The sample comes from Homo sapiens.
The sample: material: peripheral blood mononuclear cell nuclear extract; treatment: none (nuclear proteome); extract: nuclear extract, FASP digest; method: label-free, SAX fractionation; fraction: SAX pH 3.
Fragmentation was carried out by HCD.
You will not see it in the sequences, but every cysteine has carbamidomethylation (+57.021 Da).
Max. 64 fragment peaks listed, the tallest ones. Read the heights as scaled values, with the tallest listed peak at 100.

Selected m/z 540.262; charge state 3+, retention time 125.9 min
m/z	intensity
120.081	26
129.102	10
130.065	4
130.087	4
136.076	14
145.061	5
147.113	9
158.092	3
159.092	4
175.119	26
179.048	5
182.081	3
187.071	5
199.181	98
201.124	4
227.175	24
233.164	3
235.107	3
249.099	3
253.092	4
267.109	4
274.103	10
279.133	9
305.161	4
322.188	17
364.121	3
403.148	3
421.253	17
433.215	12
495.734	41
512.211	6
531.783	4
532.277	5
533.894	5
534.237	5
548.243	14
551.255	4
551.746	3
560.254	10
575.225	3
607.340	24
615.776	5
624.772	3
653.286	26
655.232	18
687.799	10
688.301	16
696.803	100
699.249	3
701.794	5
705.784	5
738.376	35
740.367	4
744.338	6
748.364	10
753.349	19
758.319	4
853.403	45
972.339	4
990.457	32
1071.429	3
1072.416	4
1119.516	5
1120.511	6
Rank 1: LLSGEEHDMWVFR
Estimated probability: 0.99
PTMs: none | Monoisotopic mass: 1617.7610 Da | Backbone bonds with an ion: 12 of 12 | From protein: Serine-protein kinase ATM (ATM, Q13315) | Organism: Homo sapiens | Precursor neutral mass: 1617.764 Da
Fragment matches: 120.081 = imm(F); 145.061 = SG internal; 158.092 = y1-NH3; 159.092 = imm(W); 175.119 = y1; 187.071 = GE internal; 199.181 = a2; 201.124 = LS internal; 227.175 = b2; 249.099 = EH-H2O internal; 253.092 = HD internal; 267.109 = EH internal; 274.103 = SGE internal; 305.161 = y2-NH3; 322.188 = y2; 403.148 = SGEE internal; 421.253 = y3; 495.734 = y7^2; 551.255 = y8-H2O^2; 551.746 = y8-NH3^2; 560.254 = y8^2; 607.340 = y4; 615.776 = y9-H2O^2; 624.772 = y9^2; 653.286 = y10^2; 687.799 = y11-H2O^2; 688.301 = y11-NH3^2; 696.803 = y11^2; 738.376 = y5; 744.338 = y12-H2O^2; 748.364 = b7-H2O; 753.349 = y12^2; 853.403 = y6; 990.457 = y7; 1119.516 = y8; 1120.511 = y8 isotope